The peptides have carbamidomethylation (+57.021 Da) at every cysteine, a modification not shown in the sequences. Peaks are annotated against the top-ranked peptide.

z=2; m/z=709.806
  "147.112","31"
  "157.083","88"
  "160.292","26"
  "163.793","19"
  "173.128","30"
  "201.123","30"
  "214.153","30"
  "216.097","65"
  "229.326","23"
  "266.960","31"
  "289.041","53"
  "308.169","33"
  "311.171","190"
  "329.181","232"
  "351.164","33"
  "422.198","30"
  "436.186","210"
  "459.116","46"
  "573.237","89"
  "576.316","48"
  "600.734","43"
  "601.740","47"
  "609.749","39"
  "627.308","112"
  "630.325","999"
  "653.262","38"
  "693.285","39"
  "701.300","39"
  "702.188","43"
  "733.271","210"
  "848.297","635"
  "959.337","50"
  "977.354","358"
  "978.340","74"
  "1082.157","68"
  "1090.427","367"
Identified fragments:
mz,ion
147.11,y1
436.19,y3
573.24,y4
733.27,y5
848.30,y6
977.35,y7
1090.43,y8
609.75,y9++
653.26,y10++
201.12,b2
329.18,b3
959.34,y7-H2O
600.73,y9-H2O++
311.17,b3-H2O
173.13,a2
701.30,prec-NH3++
216.10,SQ internal
Assignment: LSQLEN[Deamidated]CHCEK (prob. 99%)
Modified residues: deamidation on N6
Calculated monoisotopic mass: 1417.5966 Da
Backbone bonds with an ion: 9 of 10
From protein: Protein kinase C-binding protein NELL1 (NELL1, Q92832)
Organism: Homo sapiens
Order not fixed by the main ion series: C9-E10

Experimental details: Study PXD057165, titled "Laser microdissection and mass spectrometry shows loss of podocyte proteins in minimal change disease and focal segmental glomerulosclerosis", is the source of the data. The material is from Homo sapiens. Experimental condition: material: kidney glomeruli (laser-microdissected, FFPE biopsy); clinical group: membranous nephropathy. The digest was prepared with trypsin. The spectra were recorded on Q Exactive.